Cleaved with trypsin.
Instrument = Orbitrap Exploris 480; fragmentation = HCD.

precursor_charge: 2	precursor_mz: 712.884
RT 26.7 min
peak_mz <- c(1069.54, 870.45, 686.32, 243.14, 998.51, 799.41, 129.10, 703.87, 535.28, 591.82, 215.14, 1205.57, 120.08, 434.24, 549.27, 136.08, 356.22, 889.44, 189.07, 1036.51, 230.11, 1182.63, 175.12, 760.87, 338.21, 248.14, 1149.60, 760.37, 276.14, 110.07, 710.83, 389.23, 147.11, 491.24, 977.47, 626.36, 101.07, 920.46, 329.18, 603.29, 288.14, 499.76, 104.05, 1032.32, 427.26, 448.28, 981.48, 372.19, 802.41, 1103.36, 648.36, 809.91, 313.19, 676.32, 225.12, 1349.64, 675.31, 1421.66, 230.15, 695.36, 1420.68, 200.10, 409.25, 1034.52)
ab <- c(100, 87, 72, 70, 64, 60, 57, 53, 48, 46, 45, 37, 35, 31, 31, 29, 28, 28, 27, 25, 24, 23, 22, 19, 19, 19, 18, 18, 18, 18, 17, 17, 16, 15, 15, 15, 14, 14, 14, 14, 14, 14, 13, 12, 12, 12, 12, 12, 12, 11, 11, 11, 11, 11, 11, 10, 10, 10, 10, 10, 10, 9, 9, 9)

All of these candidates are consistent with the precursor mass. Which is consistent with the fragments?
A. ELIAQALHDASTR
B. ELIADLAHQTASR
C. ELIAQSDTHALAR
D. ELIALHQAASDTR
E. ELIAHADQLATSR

Choice A (ELIAQALHDASTR).

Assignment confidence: firm, 99%
Marked peaks: 175.12 y(1) +R, 434.24 y(4) +AST, 549.27 y(5) +D, 686.32 y(6) +H, 799.41 y(7) +L, 870.45 y(8) +A, 998.51 y(9) +Q, 499.76 y(9)++, 1069.54 y(10) +A, 535.28 y(10)++, 1182.63 y(11) +I, 591.82 y(11)++, 648.36 y(12)++ +L, 243.14 b(2) +EL, 356.22 b(3) +I, 427.26 b(4) +A, 626.36 b(6) +QA, 1149.60 b(11), 981.48 y(9)-NH3, 491.24 y(9)-NH3++, 225.12 b(2)-H2O, 338.21 b(3)-H2O, 409.25 b(4)-H2O, 215.14 a(2), 703.87 precursor-H2O++, 200.10 AQ internal, 313.19 IAQ internal, 101.07 immonium Q, 110.07 immonium H